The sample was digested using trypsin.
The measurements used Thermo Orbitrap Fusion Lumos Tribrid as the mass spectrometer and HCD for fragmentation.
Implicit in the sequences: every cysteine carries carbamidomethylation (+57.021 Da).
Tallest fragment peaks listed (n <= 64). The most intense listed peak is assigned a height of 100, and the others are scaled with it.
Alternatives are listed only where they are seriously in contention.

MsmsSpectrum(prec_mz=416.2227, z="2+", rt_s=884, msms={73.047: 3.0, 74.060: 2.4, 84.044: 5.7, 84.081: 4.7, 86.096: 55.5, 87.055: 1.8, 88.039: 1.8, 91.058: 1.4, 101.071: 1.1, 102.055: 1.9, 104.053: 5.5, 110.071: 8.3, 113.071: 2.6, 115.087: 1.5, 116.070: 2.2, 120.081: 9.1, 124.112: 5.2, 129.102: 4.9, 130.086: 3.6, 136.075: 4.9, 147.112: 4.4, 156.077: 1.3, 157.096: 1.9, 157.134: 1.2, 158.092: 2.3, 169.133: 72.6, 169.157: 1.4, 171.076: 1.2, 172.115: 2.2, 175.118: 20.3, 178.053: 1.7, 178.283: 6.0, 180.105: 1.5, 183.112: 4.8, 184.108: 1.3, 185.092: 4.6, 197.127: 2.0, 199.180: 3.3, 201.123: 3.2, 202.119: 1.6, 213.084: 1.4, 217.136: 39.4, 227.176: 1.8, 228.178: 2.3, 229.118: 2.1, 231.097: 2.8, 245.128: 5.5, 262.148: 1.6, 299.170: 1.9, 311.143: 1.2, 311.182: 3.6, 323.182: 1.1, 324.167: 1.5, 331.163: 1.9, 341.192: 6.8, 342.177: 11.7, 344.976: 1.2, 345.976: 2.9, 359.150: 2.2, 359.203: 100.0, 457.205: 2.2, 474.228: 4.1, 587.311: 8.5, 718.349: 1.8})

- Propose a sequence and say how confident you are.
  LMLDPSR 99%

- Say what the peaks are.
  y3	359.203
imm. L/I	86.096
a2	217.136
y1	175.118
y3-NH3	342.177
y5	587.311
y3-H2O	341.192
imm. M	104.053
b2	245.128
PS internal	185.092
y4	474.228
LD-CO internal	201.123
y1-NH3	158.092
y4-NH3	457.205
LD internal	229.118
PS-CO internal	157.096
imm. D	88.039
y6	718.349
y2	262.148
DP internal	213.084